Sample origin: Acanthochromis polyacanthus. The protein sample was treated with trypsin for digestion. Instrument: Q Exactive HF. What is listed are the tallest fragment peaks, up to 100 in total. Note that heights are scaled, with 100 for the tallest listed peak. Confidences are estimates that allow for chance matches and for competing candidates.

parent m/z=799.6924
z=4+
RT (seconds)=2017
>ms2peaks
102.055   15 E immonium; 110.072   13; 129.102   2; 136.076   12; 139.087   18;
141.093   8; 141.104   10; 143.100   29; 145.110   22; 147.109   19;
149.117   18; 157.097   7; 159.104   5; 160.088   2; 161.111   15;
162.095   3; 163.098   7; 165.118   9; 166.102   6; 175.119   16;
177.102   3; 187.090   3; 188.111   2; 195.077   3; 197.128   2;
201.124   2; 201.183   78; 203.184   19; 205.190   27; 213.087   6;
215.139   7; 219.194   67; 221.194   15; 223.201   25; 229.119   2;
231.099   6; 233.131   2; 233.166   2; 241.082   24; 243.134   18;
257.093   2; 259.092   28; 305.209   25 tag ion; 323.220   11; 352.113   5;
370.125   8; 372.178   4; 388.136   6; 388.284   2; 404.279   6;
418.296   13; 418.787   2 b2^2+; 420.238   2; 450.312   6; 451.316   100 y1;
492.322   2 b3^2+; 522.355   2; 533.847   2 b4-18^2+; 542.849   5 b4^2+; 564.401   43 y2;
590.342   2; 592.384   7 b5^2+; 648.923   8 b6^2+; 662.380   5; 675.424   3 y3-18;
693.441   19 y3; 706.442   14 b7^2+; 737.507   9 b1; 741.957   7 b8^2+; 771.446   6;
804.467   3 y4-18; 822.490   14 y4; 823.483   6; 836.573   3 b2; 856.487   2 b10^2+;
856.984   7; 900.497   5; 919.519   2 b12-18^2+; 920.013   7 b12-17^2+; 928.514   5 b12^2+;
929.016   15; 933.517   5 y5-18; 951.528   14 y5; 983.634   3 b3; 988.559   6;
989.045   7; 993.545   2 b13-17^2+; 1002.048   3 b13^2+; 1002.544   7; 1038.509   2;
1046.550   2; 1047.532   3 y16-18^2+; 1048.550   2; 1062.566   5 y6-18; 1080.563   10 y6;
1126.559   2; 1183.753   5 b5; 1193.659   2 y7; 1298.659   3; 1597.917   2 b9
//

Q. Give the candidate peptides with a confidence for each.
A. [iTRAQ8plex]-K[iTRAQ8plex]VFTVLDADNSGFIEEEELK[iTRAQ8plex] - 99%